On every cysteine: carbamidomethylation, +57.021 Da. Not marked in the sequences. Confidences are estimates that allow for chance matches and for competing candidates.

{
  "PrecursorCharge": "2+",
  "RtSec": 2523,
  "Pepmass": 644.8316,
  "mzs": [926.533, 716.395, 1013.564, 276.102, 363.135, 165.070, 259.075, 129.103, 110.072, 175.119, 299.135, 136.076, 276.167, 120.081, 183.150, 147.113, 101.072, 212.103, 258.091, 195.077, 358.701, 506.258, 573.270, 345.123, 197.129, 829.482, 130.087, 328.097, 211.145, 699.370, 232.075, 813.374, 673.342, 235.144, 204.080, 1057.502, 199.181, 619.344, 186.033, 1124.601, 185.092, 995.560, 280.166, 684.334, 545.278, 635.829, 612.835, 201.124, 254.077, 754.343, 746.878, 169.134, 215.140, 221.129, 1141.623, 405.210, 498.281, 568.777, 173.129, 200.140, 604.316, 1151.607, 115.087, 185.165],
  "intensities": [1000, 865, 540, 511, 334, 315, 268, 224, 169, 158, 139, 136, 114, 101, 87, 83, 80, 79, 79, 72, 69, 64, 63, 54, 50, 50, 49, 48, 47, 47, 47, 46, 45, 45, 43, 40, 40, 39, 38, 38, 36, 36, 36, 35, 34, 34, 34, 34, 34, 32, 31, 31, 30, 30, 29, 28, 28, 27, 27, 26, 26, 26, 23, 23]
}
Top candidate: M[+15.9949]QSPIPLTETR
How sure: 99%
Mods: oxidation on M1
Chemical formula: C54H93N15O19S
Monoisotopic mass: 1287.6493 Da
Taxon: Homo sapiens
Ions assigned:
101.072	immonium Q
175.119	y1
183.150	PI-CO internal
185.092	SP internal
197.129	LT-H2O internal
211.145	PI internal
212.103	b2-CH4SO
215.140	LT internal
258.091	b2-H2O
259.075	b2-NH3
276.102	b2
276.167	y2
299.135	b3-CH4SO
345.123	b3-H2O
358.701	y6²⁺
363.135	b3
405.210	y3
498.281	y9-H2O²⁺
506.258	y4
545.278	a5
573.270	b5
612.835	precursor-CH4SO²⁺
619.344	y5
635.829	precursor-H2O²⁺
699.370	y6-NH3
716.395	y6
829.482	y7
926.533	y8
995.560	y9-H2O
1013.564	y9
1124.601	y10-NH3
1141.623	y10

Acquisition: In terms of species, the sample is from Homo sapiens. Sample details: material: bladder tissue; method: LC-MS/MS, Q Exactive HF. Dissociation method: HCD.